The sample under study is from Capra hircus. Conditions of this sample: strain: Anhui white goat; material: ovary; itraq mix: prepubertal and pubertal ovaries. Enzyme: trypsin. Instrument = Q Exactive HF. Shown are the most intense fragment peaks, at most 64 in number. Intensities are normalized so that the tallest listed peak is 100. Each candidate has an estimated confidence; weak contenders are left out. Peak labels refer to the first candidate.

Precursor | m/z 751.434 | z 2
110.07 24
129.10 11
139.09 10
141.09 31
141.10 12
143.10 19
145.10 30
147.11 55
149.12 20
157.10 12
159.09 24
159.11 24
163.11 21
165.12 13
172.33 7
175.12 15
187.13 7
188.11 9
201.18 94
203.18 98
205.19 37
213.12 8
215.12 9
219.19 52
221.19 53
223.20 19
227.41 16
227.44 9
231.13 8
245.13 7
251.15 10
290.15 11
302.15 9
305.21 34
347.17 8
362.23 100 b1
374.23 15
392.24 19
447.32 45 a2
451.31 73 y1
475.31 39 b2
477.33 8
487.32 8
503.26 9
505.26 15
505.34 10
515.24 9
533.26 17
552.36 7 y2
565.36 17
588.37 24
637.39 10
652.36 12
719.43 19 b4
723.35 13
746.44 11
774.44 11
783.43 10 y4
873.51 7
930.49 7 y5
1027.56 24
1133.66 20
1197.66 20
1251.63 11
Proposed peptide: (+304.21)-GLPFGC(+71.04)TK(+304.21), probability 0.75
Measured neutral mass: 1500.853 Da